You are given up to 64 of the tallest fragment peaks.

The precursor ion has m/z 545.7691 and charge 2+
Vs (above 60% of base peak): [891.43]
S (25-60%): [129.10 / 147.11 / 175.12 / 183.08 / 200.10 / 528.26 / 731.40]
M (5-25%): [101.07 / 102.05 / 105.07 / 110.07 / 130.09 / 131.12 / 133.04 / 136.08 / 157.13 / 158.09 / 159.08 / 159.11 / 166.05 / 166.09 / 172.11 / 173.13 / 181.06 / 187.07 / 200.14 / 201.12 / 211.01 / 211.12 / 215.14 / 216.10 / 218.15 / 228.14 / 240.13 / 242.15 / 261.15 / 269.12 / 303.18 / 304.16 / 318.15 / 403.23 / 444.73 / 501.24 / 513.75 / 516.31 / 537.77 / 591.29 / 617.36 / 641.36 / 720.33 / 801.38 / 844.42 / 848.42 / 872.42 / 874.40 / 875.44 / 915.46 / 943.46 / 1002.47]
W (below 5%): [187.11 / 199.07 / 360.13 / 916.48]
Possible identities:
1) AQC(+57.02)NTLVER | 99%
Molecular formula: C43H75N15O16S; Calculated monoisotopic mass: 1089.5237 Da; Protein match: Unconventional myosin-Ie-like isoform X1 (LOC116292178, A0A6P8HFW3); Location: 563-571; Measured neutral mass: 1089.524 Da
Peak identities: {"y1": 175.12, "y2": 304.16, "y3": 403.23, "y4": 516.31, "y5": 617.36, "y6": 731.40, "y7": 891.43, "b2": 200.10, "b3": 360.13, "y1-NH3": 158.09, "y7-NH3": 874.40, "y8-NH3": 1002.47, "y8-H2O++": 501.24, "b2-NH3": 183.08, "a2": 172.11, "int(TL)": 215.14, "int(NT)": 216.10, "immonium Q": 101.07, "immonium E": 102.05, "immonium C(cam)": 133.04}

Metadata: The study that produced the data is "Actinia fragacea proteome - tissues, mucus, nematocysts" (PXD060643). Organism: Actinia fragacea. Recorded for this sample: material: nematocysts; extract: SDT buffer protein extract, trypsin digest. Cleaved with trypsin. Acquisition was done on Q Exactive HF.